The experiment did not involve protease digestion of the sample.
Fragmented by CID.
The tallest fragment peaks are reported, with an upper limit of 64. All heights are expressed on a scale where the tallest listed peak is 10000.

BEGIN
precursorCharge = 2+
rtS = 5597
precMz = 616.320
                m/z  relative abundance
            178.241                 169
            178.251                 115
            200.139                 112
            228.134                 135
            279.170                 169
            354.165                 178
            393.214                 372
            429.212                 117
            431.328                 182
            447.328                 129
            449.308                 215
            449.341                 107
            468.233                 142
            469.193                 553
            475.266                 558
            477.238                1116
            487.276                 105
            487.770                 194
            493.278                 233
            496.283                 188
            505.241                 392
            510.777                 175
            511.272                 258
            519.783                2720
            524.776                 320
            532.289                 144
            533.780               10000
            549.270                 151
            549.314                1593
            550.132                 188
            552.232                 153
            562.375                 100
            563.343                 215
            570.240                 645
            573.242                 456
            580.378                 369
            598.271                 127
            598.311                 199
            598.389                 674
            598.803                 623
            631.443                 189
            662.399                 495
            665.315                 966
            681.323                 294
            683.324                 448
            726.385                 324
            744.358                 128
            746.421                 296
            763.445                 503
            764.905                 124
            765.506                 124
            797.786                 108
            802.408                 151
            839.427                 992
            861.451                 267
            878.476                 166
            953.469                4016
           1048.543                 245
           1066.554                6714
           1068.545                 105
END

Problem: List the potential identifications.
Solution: (-17.03)-QELDTLRNLF (prob. 0.99)

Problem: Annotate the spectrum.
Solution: int(NL-CO) at 200.139 | int(NL) at 228.134 | y2 at 279.170 | b3 at 354.165 | y3 at 393.214 | b8-H2O^2 at 468.233 | b4 at 469.193 | b8^2 at 477.238 | y8-H2O^2 at 487.276 | y8-NH3^2 at 487.770 | y8^2 at 496.283 | b9-H2O^2 at 524.776 | y4-NH3 at 532.289 | b9^2 at 533.780 | y4 at 549.314 | b5-H2O at 552.232 | b5 at 570.240 | y5 at 662.399 | b6-H2O at 665.315 | b6 at 683.324 | y6-NH3 at 746.421 | y6 at 763.445 | b7 at 839.427 | y7-NH3 at 861.451 | y7 at 878.476 | b8 at 953.469 | b9-H2O at 1048.543 | b9 at 1066.554
Apparently also in the isolation window: LEWPSLTAQW, charge 2, m/z 615.81; its peaks: b3 at 429.212 | y4 at 505.241 | b6 at 726.385 | y7 at 802.408